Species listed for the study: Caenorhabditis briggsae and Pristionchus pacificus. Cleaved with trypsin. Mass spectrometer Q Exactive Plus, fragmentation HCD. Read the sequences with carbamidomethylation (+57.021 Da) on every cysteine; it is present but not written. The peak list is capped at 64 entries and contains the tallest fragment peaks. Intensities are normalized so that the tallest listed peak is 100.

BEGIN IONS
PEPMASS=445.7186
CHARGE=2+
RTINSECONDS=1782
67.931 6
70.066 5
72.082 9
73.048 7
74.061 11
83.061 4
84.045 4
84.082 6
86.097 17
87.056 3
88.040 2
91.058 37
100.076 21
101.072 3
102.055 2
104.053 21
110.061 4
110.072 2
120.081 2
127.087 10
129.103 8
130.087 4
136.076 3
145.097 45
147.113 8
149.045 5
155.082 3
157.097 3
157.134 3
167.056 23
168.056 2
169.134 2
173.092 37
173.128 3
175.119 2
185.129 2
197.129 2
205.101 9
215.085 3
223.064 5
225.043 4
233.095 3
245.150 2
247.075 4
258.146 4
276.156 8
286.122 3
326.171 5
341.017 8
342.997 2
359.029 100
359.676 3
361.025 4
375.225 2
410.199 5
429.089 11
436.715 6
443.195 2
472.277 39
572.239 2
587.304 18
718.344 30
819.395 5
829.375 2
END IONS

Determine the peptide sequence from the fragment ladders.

A precursor at m/z 445.7186 with charge 2+ means a neutral mass of 889.423 Da.

y ladder, read from the C-terminal end, beginning with water plus a proton (19.018):
y1 147.113: +128.095 = K
y2 276.156: +129.043 = E
y3 375.225: +99.069 = V
y4 472.277: +97.052 = P
y5 587.304: +115.027 = D
y6 718.344: +131.040 = M
y7 819.395: +101.051 = T
The gap from the last y ion to the whole peptide (MH+) is 71.03, which corresponds to A

Sequence matched: ATMDPVEK (theoretical mass 889.422 Da).

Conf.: 0.99
Explained peaks: Imm-P (70.066) | Imm-V (72.082) | Imm-T (74.061) | Imm-E-H2O (84.045) | Imm-K-NH3 (84.082) | Imm-D (88.040) | Imm-E (102.055) | Imm-M (104.053) | y(1)-H2O (129.103) | y(1)-NH3 (130.087) | a(2) (145.097) | y(1) (147.113) | b(2)-H2O (155.082) | internal PV-CO (169.134) | b(2) (173.092) | internal PV (197.129) | internal TM-CO (205.101) | internal TM-H2O (215.085) | internal TM (233.095) | internal MD (247.075) | y(2)-H2O (258.146) | y(2) (276.156) | b(3)-H2O (286.122) | internal PVE (326.171) | y(6)++ (359.676) | y(3) (375.225) | y(7)++ (410.199) | precursor-H2O++ (436.715) | internal MDPV (443.195) | y(4) (472.277) | y(5) (587.304) | y(6) (718.344) | y(7) (819.395)